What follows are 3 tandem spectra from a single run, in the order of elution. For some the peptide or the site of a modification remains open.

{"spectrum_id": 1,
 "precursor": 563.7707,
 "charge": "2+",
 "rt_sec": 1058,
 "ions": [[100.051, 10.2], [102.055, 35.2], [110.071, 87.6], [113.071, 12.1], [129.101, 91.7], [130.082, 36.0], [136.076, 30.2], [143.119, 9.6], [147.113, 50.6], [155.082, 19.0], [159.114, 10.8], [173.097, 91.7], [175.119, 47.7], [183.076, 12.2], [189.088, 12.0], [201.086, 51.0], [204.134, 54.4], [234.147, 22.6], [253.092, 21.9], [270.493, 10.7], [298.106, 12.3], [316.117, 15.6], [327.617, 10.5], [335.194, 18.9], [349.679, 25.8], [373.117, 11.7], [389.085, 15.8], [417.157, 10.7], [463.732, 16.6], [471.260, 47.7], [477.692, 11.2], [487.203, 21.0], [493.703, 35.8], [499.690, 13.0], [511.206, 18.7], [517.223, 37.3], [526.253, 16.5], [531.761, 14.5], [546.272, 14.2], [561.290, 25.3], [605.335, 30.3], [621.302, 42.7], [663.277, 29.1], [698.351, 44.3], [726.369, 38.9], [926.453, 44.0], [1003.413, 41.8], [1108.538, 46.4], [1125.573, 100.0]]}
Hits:
1. EADIHDLEGK - 0.40
2. EADLHDLEGK - 0.40
The I/L forms fit the peaks equally well.
Neutral mass: 1125.527 Da
Peaks accounted for for the first candidate: 129.101 y1-H2O; 110.071 Imm-H; 204.134 y2; 201.086 b2; 147.113 y1; 698.351 y6; 926.453 y8; 102.055 a1; 663.277 b6-H2O; 349.679 y6(2+); 561.290 y5; 463.732 y8(2+); 316.117 b3; 298.106 b3-H2O; 183.076 b2-H2O

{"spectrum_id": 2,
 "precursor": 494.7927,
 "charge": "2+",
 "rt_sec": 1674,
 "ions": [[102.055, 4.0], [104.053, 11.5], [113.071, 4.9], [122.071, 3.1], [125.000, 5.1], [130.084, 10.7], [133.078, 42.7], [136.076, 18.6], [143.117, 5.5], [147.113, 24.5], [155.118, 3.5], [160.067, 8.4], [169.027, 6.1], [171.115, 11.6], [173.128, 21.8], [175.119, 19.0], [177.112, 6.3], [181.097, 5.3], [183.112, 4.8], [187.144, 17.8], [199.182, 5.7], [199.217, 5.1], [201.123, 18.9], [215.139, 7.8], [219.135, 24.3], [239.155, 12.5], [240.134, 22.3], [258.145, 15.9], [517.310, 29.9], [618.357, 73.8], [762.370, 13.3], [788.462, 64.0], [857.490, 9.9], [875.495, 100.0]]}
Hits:
1. ISGLTAVATR - 0.95
Formula: C42H77N13O14
Error: -0.5 ppm
Bond coverage: 6 of 9
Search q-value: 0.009
Neutral mass: 987.571 Da
Peaks accounted for: 875.495 y9; 618.357 y6; 788.462 y8; 517.310 y5; 240.134 b3-H2O; 173.128 a2; 175.119 y1; 201.123 b2; 187.144 internal-LT-CO; 258.145 b3; 171.115 internal-GL; 857.490 y9-H2O; 215.139 internal-LT; 143.117 internal-GL-CO; 183.112 b2-H2O

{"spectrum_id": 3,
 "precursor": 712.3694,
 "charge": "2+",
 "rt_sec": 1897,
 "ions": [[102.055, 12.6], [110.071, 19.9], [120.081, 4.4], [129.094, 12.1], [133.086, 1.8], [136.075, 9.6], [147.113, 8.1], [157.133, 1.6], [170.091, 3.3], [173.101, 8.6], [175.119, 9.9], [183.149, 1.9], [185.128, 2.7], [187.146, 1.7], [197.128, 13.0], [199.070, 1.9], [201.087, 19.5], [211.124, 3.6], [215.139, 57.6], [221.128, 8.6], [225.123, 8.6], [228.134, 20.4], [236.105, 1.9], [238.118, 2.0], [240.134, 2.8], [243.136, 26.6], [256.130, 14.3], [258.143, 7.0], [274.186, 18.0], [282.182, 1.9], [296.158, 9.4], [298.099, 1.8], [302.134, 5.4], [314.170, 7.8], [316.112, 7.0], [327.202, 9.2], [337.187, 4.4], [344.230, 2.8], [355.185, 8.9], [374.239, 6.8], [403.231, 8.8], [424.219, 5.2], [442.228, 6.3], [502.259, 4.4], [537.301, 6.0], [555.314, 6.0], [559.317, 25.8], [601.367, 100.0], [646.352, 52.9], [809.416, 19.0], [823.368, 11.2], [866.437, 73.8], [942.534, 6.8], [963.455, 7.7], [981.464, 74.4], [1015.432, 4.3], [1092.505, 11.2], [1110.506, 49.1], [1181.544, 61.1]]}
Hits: unassigned
Neutral mass: 1422.724 Da
Part of the spectrum fits: ELAEDGYSGVEVR (2+, m/z 712.34): 175.119 y1; 243.136 b2; 274.186 y2; 314.170 b3; 403.231 y3; 559.317 y5; 646.352 y6; 809.416 y7; 866.437 y8; 981.464 y9; 1110.506 y10; 1181.544 y11

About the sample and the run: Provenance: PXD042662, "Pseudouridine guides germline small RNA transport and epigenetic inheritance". Sample species: Arabidopsis thaliana. Anti-GFP magnetic bead co-IP from GFP-NHP2 or Col-0 tissue; in-solution trypsin digestion (TCEP, MMTS); Evosep One 88 min gradient on C18 column; Orbitrap Exploris 480, positive mode DDA, HCD. The sample: extract: anti-GFP immunoprecipitation. Enzymatic digestion was performed using trypsin. These spectra were measured on Orbitrap Exploris 480.